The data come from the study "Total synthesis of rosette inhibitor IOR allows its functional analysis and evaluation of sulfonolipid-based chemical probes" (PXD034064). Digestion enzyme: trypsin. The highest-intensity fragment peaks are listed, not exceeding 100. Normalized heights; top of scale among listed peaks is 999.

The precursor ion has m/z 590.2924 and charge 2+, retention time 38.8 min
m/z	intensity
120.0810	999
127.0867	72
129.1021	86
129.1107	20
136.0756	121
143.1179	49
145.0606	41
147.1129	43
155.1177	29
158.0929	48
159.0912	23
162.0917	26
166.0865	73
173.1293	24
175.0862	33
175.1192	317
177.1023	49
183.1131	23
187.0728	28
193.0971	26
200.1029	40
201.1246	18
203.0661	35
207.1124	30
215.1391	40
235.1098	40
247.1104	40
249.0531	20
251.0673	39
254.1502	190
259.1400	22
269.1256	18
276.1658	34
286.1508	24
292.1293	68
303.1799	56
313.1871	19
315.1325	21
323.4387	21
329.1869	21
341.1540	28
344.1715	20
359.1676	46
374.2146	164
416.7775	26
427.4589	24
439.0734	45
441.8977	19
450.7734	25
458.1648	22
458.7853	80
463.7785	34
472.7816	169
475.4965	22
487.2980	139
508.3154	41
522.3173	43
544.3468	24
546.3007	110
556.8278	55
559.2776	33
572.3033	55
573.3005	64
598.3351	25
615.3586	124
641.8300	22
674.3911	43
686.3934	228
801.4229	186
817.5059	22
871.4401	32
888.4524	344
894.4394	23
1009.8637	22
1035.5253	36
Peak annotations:
| m/z | ion |
|---|---|
| 175.12 | y1 +R |
| 303.18 | y2 +Q |
| 374.21 | y3 +A |
| 487.30 | y4 +I |
| 615.36 | y5 +Q |
| 686.39 | y6 +A |
| 801.42 | y7 +D |
| 888.45 | y8 +S |
| 1035.53 | y9 +F |
| 145.06 | b2 +SG |
| 292.13 | b3 +F |
| 158.09 | y1-NH3 |
| 286.15 | y2-NH3 |
| 598.34 | y5-NH3 |
| 187.07 | int(DA) |
| 200.10 | int(AQ) |
| 203.07 | int(SD) |
| 207.11 | int(FS-CO) |
| 235.11 | int(FS) |
| 313.19 | int(AQI) |
| 315.13 | int(DAQ) |
| 120.08 | immonium F |
Potential peptides:
1) SGFSDAQIAQR (99%)
Formula: C49H78N16O18; Bonds covered: 9 of 10; Source protein: Carbamoyl phosphate synthase arginine-specific large chain (PTSG_01021, F2TY60); Location: 920-930